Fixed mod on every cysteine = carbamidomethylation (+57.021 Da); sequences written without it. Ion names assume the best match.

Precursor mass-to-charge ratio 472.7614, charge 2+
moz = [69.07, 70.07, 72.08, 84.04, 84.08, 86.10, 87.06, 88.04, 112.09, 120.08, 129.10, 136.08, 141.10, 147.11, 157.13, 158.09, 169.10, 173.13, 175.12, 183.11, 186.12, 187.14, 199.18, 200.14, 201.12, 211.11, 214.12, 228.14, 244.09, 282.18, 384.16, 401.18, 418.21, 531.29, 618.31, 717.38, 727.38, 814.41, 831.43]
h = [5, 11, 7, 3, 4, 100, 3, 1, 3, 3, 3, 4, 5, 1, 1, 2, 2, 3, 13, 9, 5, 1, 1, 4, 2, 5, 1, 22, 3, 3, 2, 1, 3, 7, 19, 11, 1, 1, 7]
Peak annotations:
  175.12 y1 +R
  418.21 y3 +NE
  531.29 y4 +L
  618.31 y5 +S
  717.38 y6 +V
  831.43 y7 +N
  228.14 b2 +IN
  158.09 y1-NH3
  401.18 y3-NH3
  814.41 y7-NH3
  211.11 b2-NH3
  200.14 a2
  173.13 SL-CO internal
  183.11 SL-H2O internal
  186.12 NV-CO internal
  201.12 SL internal
  214.12 NV internal
  72.08 imm(V)
  84.04 imm(E-H2O)
  86.10 imm(L/I)
  87.06 imm(N)
  112.09 imm(R-NH3)
Likeliest peptide: INVSLNER [0.99]
Modifications: none; Formula: C39H69N13O14; Theoretical neutral mass: 943.5087 Da; Precursor mass error: -0.5 ppm; Share of listed intensity explained: 81%; Bond coverage: 6 of 7; Precursor neutral mass: 943.508 Da; Residues the ladder does not order: N6-E7

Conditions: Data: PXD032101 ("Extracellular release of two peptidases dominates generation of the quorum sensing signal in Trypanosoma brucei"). Material from Trypanosoma brucei was analysed. Conditions of this sample: material: culture supernatant (released proteins); medium: Creek's Minimal Medium without serum; time: stumpy form; extract: acetone-precipitated protein, in-gel trypsin digest. The digestion used trypsin. Spectra from Q Exactive.